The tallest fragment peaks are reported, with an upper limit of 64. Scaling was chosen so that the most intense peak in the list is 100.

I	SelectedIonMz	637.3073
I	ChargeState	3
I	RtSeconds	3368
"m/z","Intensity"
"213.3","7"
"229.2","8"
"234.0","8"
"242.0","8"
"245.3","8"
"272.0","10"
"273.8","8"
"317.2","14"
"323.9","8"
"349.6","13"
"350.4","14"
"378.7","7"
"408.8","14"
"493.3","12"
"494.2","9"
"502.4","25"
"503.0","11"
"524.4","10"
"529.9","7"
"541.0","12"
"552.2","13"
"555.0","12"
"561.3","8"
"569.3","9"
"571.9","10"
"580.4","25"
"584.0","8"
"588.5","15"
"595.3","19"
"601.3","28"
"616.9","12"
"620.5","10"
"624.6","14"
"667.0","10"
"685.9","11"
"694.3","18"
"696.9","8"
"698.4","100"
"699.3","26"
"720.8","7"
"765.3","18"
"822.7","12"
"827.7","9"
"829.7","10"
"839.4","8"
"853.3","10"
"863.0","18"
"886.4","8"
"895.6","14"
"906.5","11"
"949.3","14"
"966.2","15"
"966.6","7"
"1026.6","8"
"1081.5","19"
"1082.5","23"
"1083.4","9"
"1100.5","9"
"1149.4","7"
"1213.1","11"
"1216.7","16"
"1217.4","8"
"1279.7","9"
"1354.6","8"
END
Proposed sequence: DADGVHVGQSDMPVDLVR (very high, 99%)
Chemical formula: C79H128N24O29S
Calculated monoisotopic mass: 1908.9000 Da
Explained intensity: 33%
Backbone bonds with an ion: 8 of 17
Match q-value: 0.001
Termini: one end was not made by the enzyme
Residues whose order the peaks leave open: D1-H6, Q9-S10, D15-R18
Interpreted peaks: 502.4 = y(4), 580.4 = y(10)^2+, 595.3 = b(6), 601.3 = y(5), 694.3 = b(7), 698.4 = y(6), 699.3 = y(6) iso1, 966.6 = b(10), 1081.5 = b(11), 1216.7 = y(11)

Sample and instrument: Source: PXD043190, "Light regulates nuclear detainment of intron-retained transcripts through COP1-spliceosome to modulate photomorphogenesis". The sample material stems from Arabidopsis thaliana. Conditions of this sample: genotype: DCS5 overexpression (YFP tag); treatment: immunoprecipitation bait DCS5 (YFP tag). Peptides were generated by digestion with trypsin. The measurements used Orbitrap Fusion as the mass spectrometer and HCD for fragmentation. MS2 resolution: low (0.5 m/z tolerance).